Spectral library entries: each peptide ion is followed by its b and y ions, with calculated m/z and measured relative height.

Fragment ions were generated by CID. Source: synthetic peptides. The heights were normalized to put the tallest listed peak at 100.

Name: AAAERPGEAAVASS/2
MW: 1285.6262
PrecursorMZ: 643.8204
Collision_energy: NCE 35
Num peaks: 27
193.082 1 y2
264.119 5 y3
327.172 1 b7 2+
343.161 2 b4
363.187 3 y4
427.212 2 b9 2+
434.225 2 y5
462.730 6 b10 2+
472.743 3 y10 2+
499.262 12 b5
505.262 4 y6
512.265 50 b11 2+
537.265 3 y11 2+
547.783 86 b12 2+
572.783 8 y12 2+
591.299 100 b13 2+
596.315 6 b6
608.302 6 y13 2+
634.304 52 y7
691.326 2 y8
782.379 7 b8
788.378 10 y9
853.416 5 b9
924.453 20 b10
944.480 4 y10
1023.522 42 b11
1094.559 17 b12

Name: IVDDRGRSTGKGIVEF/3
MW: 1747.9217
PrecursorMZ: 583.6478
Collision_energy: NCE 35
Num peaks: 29
166.086 2 y1
213.160 3 b2
295.129 2 y2
328.187 2 b3
394.197 1 y3
406.722 4 b7 2+
443.214 13 b4
450.238 2 b8 2+
469.253 2 y9 2+
500.762 3 b9 2+
507.281 6 y4
529.273 16 b10 2+
564.303 3 y5
575.814 3 y11 2+
593.320 7 b11 2+
599.315 1 b5
621.831 7 b12 2+
653.865 22 y12 2+
656.336 2 b6
678.373 21 b13 2+
692.398 1 y6
711.378 13 y13 2+
727.907 100 b14 2+
749.419 1 y7
768.892 7 y14 2+
792.429 65 b15 2+
812.437 2 b7
818.426 1 y15 2+
937.499 1 y9

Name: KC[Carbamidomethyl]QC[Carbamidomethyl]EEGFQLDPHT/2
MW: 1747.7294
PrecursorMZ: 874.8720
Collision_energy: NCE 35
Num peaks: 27
257.124 1 y2
354.177 25 y3
469.204 2 y4
520.202 2 b8 2+
522.243 2 y9 2+
577.222 1 b4
582.288 3 y5
640.774 2 b10 2+
666.780 2 y11 2+
706.265 4 b5
710.347 7 y6
730.809 7 y12 2+
746.813 4 b12 2+
810.825 7 y13 2+
815.343 100 b13 2+
835.307 8 b6
857.415 16 y7
892.329 1 b7
914.437 6 y8
1039.397 5 b8
1043.479 3 y9
1167.456 5 b9
1172.522 1 y10
1280.540 7 b10
1332.552 3 y11
1395.567 95 b11
1460.611 1 y12

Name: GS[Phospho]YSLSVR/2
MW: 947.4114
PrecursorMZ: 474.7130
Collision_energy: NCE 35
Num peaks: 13
175.119 30 y1
225.027 10 b2
274.187 23 y2
361.219 100 y3
362.703 20 y6 2+
388.090 5 b3
446.202 39 y7 2+
474.303 2 y4
561.336 48 y5
588.207 10 b5
675.239 6 b6
724.399 20 y6
774.307 10 b7

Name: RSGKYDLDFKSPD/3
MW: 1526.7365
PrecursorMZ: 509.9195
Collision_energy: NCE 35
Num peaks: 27
215.132 1 b4 2+
231.098 60 y2
244.140 2 b2
296.664 8 b5 2+
301.162 6 b3
318.130 31 y3
354.177 59 b6 2+
410.719 31 b7 2+
429.257 27 b4
446.225 14 y4
468.719 62 y8 2+
541.767 25 b9 2+
550.251 7 y9 2+
592.320 11 b5
593.293 35 y5
605.814 88 b10 2+
642.809 2 y11 2+
649.330 100 b11 2+
686.325 3 y12 2+
697.857 3 b12 2+
707.347 19 b6
708.320 36 y6
820.431 3 b7
821.404 18 y7
935.458 12 b8
936.431 10 y8
1082.526 16 b9

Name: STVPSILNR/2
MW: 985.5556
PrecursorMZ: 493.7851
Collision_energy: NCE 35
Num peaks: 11
189.087 2 b2
288.155 6 b3
289.162 2 y2
350.211 36 y6 2+
399.745 24 y7 2+
402.246 5 y3
585.324 3 b6
602.362 2 y5
698.408 1 b7
699.415 100 y6
798.483 7 y7

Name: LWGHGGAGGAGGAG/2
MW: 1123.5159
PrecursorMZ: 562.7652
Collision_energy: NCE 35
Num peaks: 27
261.119 6 y4
300.171 7 b2
332.156 2 y5
357.192 2 b3
389.178 4 y6
397.191 1 b9 2+
413.184 1 y12 2+
432.709 7 b10 2+
446.199 12 y7
461.220 5 b11 2+
489.731 27 b12 2+
494.251 4 b4
506.223 10 y13 2+
517.237 6 y8
525.249 100 b13 2+
551.273 2 b5
574.258 1 y9
608.294 2 b6
631.279 4 y10
679.331 11 b7
736.353 7 b8
768.338 1 y11
793.374 4 b9
825.360 28 y12
864.411 23 b10
921.433 10 b11
978.454 9 b12

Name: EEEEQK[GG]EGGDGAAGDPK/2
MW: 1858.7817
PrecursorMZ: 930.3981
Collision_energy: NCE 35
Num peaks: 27
388.135 1 b3
416.214 4 y4
487.251 7 y5
517.178 1 b4
558.288 4 y6
615.310 38 y7
645.236 4 b5
672.313 3 y13 2+
730.337 22 y8
736.834 1 y14 2+
787.358 7 y9
801.356 10 y15 2+
844.380 34 y10
857.345 2 b16 2+
865.877 7 y16 2+
887.374 9 b6
973.422 18 y11
1016.417 10 b7
1073.438 3 b8
1130.460 7 b9
1215.560 11 y12
1245.487 17 b10
1302.508 1 b11
1373.545 3 b12
1444.582 2 b13
1501.604 4 b14
1616.631 100 b15